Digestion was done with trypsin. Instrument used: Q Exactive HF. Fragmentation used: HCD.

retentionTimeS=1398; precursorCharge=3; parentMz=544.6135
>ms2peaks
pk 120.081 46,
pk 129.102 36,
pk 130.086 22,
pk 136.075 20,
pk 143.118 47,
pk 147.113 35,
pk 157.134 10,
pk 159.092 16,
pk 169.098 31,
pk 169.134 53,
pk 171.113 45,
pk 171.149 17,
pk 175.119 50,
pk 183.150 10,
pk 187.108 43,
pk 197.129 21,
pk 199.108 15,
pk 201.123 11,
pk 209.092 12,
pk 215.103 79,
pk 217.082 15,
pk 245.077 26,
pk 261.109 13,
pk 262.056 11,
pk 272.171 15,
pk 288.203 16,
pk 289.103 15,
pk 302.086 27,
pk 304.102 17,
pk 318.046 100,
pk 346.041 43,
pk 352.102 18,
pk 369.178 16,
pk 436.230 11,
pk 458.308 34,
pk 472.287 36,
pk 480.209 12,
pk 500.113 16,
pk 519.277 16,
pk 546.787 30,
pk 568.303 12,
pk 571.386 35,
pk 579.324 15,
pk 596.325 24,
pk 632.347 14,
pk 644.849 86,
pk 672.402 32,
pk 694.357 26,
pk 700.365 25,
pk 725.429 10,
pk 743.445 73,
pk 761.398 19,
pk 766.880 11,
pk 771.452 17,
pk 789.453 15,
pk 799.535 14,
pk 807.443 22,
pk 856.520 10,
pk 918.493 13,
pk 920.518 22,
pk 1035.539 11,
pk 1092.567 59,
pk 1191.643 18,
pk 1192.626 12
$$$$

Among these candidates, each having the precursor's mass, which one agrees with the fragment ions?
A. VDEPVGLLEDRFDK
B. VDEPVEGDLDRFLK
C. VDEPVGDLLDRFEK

Answer: C

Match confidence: firm
Labelled peaks: 147.113 = y1, 579.324 = y4, 694.357 = y5, 807.443 = y6, 920.518 = y7, 1035.539 = y8, 1092.567 = y9, 546.787 = y9++, 1191.643 = y10, 596.325 = y10++, 644.849 = y11++, 766.880 = y13++, 215.103 = b2, 129.102 = y1-H2O, 130.086 = y1-NH3, 700.365 = y12-H2O++, 187.108 = a2, 369.178 = int PVGD, 120.081 = imm. F